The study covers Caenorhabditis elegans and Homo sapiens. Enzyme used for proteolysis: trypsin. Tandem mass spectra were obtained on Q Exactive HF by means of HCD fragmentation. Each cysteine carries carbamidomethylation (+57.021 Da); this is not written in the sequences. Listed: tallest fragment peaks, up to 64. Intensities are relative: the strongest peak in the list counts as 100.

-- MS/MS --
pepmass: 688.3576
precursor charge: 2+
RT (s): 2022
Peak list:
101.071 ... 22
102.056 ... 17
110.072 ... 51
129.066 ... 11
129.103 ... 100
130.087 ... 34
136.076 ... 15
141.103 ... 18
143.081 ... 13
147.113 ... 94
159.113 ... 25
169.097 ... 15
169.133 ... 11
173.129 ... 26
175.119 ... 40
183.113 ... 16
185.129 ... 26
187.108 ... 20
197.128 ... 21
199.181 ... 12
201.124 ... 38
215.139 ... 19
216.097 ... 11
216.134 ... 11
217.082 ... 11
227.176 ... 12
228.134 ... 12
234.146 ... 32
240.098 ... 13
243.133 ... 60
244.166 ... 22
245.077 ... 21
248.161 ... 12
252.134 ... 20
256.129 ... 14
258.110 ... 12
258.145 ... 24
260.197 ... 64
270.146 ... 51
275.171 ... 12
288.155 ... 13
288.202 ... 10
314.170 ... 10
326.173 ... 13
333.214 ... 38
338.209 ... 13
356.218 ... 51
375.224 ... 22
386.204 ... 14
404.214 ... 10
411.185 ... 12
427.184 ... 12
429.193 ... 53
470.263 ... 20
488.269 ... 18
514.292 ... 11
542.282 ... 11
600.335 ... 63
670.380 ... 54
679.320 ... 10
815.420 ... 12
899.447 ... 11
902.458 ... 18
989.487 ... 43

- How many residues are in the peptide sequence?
  Length: 13 residues.

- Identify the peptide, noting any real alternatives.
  {"LSSVSSSQPVEQK": 0.99}

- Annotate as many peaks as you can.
  101.071: immonium Q; 102.056: immonium E; 129.103: y1-H2O; 130.087: y1-NH3; 147.113: y1; 173.129: a2; 183.113: b2-H2O; 201.124: b2; 258.145: y2-NH3; 270.146: b3-H2O; 275.171: y2; 288.155: b3; 326.173: PVE internal; 386.204: y3-H2O; 404.214: y3; 600.335: y5; 815.420: y7; 902.458: y8; 989.487: y9

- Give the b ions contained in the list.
  b2 and b3.